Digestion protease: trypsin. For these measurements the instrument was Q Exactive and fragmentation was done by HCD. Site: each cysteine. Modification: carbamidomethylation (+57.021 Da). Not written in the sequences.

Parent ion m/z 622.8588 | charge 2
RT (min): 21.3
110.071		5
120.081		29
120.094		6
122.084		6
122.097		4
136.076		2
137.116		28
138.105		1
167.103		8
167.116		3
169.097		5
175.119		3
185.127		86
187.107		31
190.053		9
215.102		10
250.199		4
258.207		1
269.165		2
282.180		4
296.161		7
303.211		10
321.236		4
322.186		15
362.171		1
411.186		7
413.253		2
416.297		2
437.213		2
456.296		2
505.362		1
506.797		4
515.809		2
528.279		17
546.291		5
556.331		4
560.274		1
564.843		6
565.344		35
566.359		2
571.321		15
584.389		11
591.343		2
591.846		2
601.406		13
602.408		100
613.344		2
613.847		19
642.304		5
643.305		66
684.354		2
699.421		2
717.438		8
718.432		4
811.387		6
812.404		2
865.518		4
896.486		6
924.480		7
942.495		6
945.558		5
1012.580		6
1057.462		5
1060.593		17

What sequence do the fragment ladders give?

The precursor m/z of 622.8588 at charge 2+ translates to a neutral mass of 1243.703 Da.

y ions read from the C-terminal end; the starting point is water plus a proton (19.018):
y1 185.127: +166.109 = R(+10.01)
y2 321.236: +136.109 = K(+8.01)
y4 505.362: +184.126 = a gap consistent with A + L/I
y5 602.408: +97.046 = P
y6 717.438: +115.030 = D
The gap from the last y ion to the whole peptide (MH+) is 527.27, which corresponds to residues not identified by this step

The b ladder begins at 1.007 (a proton) and is read from the N-terminus:
b2 215.102: +214.095 = a gap consistent with D + V
b3 362.171: +147.069 = F
b4 528.279: +166.108 = R(+10.01)
b5 643.305: +115.026 = D
b(n) 924.480: +281.175 = residues not identified by this step
b(n) 1060.593: +136.113 = K(+8.01)
Delta mass, final b ion to full peptide (MH+ minus water): 166.11 = R(+10.01)

That gives {214.095}FR(+10)DP{184.126}K(+8)R(+10); these steps do not settle the rest.

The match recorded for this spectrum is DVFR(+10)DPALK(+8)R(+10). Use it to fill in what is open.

214.095 = DV (calculated 214.095)
184.126 = AL (calculated 184.121)
Calculated mass 1243.703 Da; observed 1243.703 Da.

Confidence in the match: 99%
Labelled peaks:
- imm(F), 120.081
- y1-H2O, 167.116
- int. PA, 169.097
- y1, 185.127
- a2, 187.107
- b2, 215.102
- int. LK(+8), 250.199
- int. PAL, 282.180
- y2, 321.236
- b3, 362.171
- int. VFR(+10), 413.253
- y4, 505.362
- y8^2, 515.809
- b4, 528.279
- y9^2, 565.344
- y5, 602.408
- p-H2O^2, 613.847
- b5, 643.305
- y6-H2O, 699.421
- y6, 717.438
- a8, 896.486
- b8, 924.480
- b9, 1060.593